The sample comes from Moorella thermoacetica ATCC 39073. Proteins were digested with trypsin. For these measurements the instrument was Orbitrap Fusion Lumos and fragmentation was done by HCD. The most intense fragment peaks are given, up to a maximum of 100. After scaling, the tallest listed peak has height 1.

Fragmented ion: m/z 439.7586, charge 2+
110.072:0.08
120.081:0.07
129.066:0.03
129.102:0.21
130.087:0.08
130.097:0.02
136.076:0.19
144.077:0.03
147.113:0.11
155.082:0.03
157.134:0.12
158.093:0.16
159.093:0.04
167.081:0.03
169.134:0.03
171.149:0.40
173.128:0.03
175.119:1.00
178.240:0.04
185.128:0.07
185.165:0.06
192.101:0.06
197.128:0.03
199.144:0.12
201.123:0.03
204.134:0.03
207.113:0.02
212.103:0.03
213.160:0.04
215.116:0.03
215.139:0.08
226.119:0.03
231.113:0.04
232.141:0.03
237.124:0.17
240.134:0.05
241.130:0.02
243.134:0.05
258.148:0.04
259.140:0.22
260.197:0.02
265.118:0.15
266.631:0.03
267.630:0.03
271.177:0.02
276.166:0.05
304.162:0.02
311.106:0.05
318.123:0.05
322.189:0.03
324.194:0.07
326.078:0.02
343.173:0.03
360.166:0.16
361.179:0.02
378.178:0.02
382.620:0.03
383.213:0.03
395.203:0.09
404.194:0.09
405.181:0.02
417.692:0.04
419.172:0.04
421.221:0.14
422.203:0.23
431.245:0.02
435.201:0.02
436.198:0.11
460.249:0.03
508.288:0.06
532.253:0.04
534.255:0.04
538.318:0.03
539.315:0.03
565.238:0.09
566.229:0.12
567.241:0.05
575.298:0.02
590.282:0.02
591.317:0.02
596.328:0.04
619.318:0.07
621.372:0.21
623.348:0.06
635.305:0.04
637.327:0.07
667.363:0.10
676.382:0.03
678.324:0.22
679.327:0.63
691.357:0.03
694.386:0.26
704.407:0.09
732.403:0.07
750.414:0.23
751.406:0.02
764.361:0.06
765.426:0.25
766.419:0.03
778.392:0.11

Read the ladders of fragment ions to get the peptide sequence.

A precursor at m/z 439.7586 with charge 2+ means a neutral mass of 877.503 Da.

Series: y; read from: C-terminus; start: water plus a proton (19.018):
y1 175.119: +156.101 = R
y(n) 508.288: +333.169 = a gap of unknown composition
y(n) 621.372: +113.084 = L/I
y(n) 750.414: +129.042 = E
Difference between MH+ and the last y ion: 128.10 = K

Stepping through the b ions from the N-terminus, beginning from a proton (1.007):
b2 258.148: +257.141 = a mass that would fit E + K, or R + T
b(n) 591.317: +333.169 = a gap of unknown composition
b(n) 704.407: +113.090 = L/I
How far from the last b ion to MH+ minus water? 156.09 = R

From b 591.317, y 508.288 and the neutral mass: 220.09 = a mass that would fit G + Y

The steps fix KEL{220.09}LR, where a mass stands for residues that they leave open. L stands for leucine or isoleucine, which have the same mass.

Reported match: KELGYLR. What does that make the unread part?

GY accounts for the 220.09 gap (calc. 220.085).
Peptide mass: 877.502 Da (calculated).

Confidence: 98%
Annotation:
m/z 175.119: y1
m/z 508.288: y4
m/z 621.372: y5
m/z 750.414: y6
m/z 258.148: b2
m/z 591.317: b5
m/z 704.407: b6
m/z 158.093: y1-NH3
m/z 271.177: y2-NH3
m/z 732.403: y6-H2O
m/z 240.134: b2-H2O
m/z 431.245: precursor-NH3 2+
m/z 136.076: imm. Y